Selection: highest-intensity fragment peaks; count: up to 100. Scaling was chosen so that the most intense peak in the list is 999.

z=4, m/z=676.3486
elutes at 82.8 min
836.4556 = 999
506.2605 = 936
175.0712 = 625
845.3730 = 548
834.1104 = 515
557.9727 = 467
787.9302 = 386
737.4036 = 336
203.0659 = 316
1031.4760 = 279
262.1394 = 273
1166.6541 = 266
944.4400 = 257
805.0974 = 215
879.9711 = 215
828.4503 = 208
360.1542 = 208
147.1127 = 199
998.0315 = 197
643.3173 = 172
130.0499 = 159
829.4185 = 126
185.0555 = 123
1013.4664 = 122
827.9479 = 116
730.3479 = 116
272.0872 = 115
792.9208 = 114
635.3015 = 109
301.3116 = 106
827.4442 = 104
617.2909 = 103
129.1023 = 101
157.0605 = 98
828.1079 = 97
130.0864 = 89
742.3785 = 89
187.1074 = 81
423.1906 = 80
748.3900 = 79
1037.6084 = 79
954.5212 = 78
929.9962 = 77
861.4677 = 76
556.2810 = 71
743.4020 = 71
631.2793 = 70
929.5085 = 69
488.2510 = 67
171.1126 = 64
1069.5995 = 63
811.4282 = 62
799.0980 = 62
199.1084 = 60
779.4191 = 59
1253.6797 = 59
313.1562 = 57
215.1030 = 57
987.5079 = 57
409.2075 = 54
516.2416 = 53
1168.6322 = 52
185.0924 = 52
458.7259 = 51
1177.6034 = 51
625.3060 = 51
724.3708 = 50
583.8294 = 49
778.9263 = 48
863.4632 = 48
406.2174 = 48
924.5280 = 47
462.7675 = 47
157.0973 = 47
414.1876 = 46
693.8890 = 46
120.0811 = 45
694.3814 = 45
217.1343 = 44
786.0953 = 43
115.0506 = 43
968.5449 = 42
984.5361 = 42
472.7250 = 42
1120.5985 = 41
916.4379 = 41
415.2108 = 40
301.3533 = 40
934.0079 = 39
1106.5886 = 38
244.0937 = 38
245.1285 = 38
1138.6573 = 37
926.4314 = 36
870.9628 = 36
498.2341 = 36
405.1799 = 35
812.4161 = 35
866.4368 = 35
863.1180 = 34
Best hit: DSSGQRVDVSPTSQRLQLLEPFDK, almost certain, 99%
PTMs: none
Molecular formula: C115H188N34O41
Theoretical neutral mass: 2701.3671 Da
Cleavages seen: 20 of 23
Protein: Aconitate hydratase, mitochondrial (Aco2, Q99KI0)
Protein's organism: Mus musculus
Neutral mass: 2701.365 Da
Order not fixed by the main ion series: Q14-Q17
Fragment ions: 836.4556 is y14++ | 506.2605 is y4 | 175.0712 is a2 | 845.3730 is b8 | 834.1104 is y22+++ | 557.9727 is y14+++ | 787.9302 is y13++ | 737.4036 is y12++ | 203.0659 is b2 | 1031.4760 is b10 | 262.1394 is y2 | 944.4400 is b9 | 805.0974 is y21+++ | 879.9711 is y15++ | 828.4503 is y14-NH3++ isotope | 360.1542 is int(PFD) | 147.1127 is y1 | 185.0555 is b2-H2O | 1013.4664 is b10-H2O | 827.9479 is y14-NH3++ | 730.3479 is b7 | 272.0872 is b3-H2O | 635.3015 is y5 | 827.4442 is y14-H2O++ | 617.2909 is y5-H2O | 129.1023 is y1-H2O | 130.0864 is y1-NH3 | 187.1074 is int(VS) | 423.1906 is b8++ | 748.3900 is y6 | 861.4677 is y7 | 743.4020 is y19+++ | 631.2793 is b6 | 929.5085 is y16++ | 488.2510 is y4-H2O | 171.1126 is int(PT-CO) | 199.1084 is int(PT) | 779.4191 is y13-NH3++ | 215.1030 is int(VD) | 409.2075 is y3 | 516.2416 is b10++ | 185.0924 is int(SP) | 778.9263 is y13-H2O++ | 157.0973 is int(SP-CO) | 414.1876 is b8-H2O++ | 693.8890 is y11++ | 120.0811 is immonium F | 217.1343 is int(PF-CO) | 786.0953 is y20+++ | 472.7250 is b9++ | 245.1285 is int(PF) | 926.4314 is b9-H2O | 870.9628 is y15-H2O++ | 863.1180 is y23+++

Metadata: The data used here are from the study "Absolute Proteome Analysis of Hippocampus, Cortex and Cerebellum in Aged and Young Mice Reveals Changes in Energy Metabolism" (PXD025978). The specimen is from Mus musculus. Sample conditions: strain: C57BL/10J; extract: SDS lysate, MED FASP LysC and trypsin digest. Digestion was done with trypsin. MS/MS on Q Exactive HF, fragmentation by HCD.